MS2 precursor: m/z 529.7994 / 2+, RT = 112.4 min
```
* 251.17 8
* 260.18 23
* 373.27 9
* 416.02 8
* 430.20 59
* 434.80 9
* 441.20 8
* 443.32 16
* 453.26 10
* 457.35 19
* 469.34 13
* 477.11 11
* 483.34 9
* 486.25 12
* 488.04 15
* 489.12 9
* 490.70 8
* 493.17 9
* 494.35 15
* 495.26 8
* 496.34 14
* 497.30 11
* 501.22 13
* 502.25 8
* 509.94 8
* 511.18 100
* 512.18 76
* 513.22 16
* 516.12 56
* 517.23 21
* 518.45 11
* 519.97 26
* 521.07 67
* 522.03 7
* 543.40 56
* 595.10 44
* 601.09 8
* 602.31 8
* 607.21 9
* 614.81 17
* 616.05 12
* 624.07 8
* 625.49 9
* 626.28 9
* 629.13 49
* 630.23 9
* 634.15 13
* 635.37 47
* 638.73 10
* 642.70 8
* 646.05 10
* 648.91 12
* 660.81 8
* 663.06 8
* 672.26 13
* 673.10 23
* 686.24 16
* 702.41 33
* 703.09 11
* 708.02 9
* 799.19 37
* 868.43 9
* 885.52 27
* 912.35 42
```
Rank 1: [+42.0106]-MDNILGLLK (near certain, 99%)
PTMs: acetylation on the N-terminus | Precursor error: +0.1 ppm | Explained intensity: 39% | Backbone bonds with an ion: 6 of 8 | Observed mass: 1057.584 Da | Order not shown by the fragments: D2-I4
Marked peaks: 521.07 (prec-H2O(2+)), 430.20 (y4), 516.12 (b4), 543.40 (y5), 629.13 (b5), 912.35 (b8), 799.19 (b7), 885.52 (y8), 260.18 (y2), 517.23 (b4 13C), 443.32 (y8(2+)), 686.24 (b6), 630.23 (b5 13C), 373.27 (y3), 868.43 (y8-NH3)

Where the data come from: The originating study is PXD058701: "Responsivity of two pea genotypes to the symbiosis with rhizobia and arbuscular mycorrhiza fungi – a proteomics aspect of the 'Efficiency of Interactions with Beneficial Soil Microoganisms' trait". This sample is of Lathyrus oleraceus origin. The study compares root proteome responses of a highly symbiotically responsive pea genotype (k-8274) and a low-responsive genotype (k-3358) grown in non-sterile soil. Plants were left uninoculated, given mineral nitrogen, inoculated with rhizobia, or co-inoculated with rhizobia and arbuscular mycorrhizal fungi, and roots were harvested after four weeks. This deposit holds only a subset of runs (control and rhizobia plus AMF). Experimental condition: strain: k-8274 (cv. Vendevil, highly responsive); material: root; treatment: Rhizobium leguminosarum bv. viciae RCAM 1026 + arbuscular mycorrhizal fungi; time: 4 weeks growth; medium: non-sterile soil. Protease: trypsin. The measurements used LTQ Orbitrap as the mass spectrometer and CID for fragmentation. Fragment m/z values are accurate only to about 0.5.